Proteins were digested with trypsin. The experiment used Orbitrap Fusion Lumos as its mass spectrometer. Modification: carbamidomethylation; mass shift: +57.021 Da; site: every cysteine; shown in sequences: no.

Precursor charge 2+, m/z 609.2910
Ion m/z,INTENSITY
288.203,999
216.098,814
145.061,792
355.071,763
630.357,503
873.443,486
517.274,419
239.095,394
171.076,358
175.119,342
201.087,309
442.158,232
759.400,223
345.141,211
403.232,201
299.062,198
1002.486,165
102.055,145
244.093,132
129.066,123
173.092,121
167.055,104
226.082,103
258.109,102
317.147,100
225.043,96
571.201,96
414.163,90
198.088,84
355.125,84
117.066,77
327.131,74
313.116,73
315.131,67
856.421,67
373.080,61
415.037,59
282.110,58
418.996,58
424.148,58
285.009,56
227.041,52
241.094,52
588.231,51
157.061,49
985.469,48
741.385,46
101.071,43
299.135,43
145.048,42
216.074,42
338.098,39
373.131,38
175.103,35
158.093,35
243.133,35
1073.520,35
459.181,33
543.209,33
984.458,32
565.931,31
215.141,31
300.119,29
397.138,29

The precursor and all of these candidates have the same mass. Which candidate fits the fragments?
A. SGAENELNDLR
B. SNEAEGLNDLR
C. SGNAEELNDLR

A: SGAENELNDLR. Compare the matched b and y ions: 14 for A, 6 for B and 10 for C.

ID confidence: 99%
Peak annotations: 288.203 = y2, 216.098 = b3, 145.061 = b2, 630.357 = y5, 873.443 = y7, 517.274 = y4, 175.119 = y1, 201.087 = internal-AE, 442.158 = b5-NH3, 759.400 = y6, 345.141 = b4, 403.232 = y3, 1002.486 = y8, 102.055 = Imm-E, 244.093 = internal-EN, 129.066 = internal-GA, 173.092 = internal-AE-CO, 226.082 = internal-EN-H2O, 258.109 = internal-GAE, 317.147 = a4, 571.201 = b6-NH3, 198.088 = b3-H2O, 117.066 = a2, 327.131 = b4-H2O, 315.131 = internal-AEN, 856.421 = y7-NH3, 588.231 = b6, 741.385 = y6-H2O, 101.071 = internal-GA-CO, 158.093 = y1-NH3, 243.133 = internal-EL, 1073.520 = y9, 459.181 = b5, 215.141 = internal-EL-CO